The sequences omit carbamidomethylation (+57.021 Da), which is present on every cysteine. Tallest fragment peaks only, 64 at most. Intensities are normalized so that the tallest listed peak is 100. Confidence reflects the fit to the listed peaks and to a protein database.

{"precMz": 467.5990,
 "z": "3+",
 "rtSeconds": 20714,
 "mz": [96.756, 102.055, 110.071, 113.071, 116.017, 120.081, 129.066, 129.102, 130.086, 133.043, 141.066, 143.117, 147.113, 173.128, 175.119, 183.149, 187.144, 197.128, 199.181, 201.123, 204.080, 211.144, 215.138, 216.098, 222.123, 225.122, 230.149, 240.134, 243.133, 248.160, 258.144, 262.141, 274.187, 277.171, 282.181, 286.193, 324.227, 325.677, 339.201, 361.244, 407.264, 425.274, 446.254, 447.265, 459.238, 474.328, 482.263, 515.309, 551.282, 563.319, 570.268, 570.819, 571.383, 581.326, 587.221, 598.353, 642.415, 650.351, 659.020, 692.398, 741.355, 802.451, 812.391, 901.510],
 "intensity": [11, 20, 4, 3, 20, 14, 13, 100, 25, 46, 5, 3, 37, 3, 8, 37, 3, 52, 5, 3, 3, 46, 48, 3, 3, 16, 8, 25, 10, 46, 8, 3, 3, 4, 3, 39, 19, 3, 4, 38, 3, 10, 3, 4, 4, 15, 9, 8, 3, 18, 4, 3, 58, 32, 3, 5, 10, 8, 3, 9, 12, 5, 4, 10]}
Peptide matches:
1. ELEKVCAPIITK: near certain, 99%
Modifications: only the fixed ones
Chemical formula: C62H109N15O19S
Monoisotopic mass: 1399.7745 Da
Error: +0.5 ppm
Backbone bonds with an ion: 10 of 11
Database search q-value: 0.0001
Protein: Heat shock cognate protein 70 (TRIADDRAFT_38294, B3S8M5)
Protein positions: 598-609
Observed mass: 1399.775 Da
Ions assigned:
| m/z | ion |
|---|---|
| 129.102 | y1-H2O |
| 571.383 | y5 |
| 215.138 | a2 |
| 248.160 | y2 |
| 211.144 | internal PI |
| 133.043 | immonium C(cam) |
| 286.193 | y5^2+ |
| 361.244 | y3 |
| 183.149 | internal PI-CO |
| 147.113 | y1 |
| 581.326 | b5-H2O |
| 240.134 | internal EK-H2O |
| 130.086 | y1-NH3 |
| 102.055 | a1 |
| 324.227 | internal PII |
| 225.122 | b2-H2O |
| 474.328 | y4 |
| 741.355 | b6-H2O |
| 243.133 | b2 |
| 642.415 | y6 |
| 901.510 | y8 |
| 425.274 | internal PIIT |
| 482.263 | b4-H2O |
| 515.309 | y9^2+ |
| 230.149 | y2-H2O |
| 258.144 | internal EK |
| 802.451 | y7 |
| 459.238 | internal KVCA |
| 812.391 | b7-H2O |
| 282.181 | internal API |
| 570.819 | y10-H2O^2+ |

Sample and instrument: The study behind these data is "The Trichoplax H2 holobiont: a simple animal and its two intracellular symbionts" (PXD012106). This sample is of Trichoplax sp. H2 origin. Sample conditions: material: whole animals. The protease used was trypsin. Instrument: Q Exactive; fragmentation: HCD.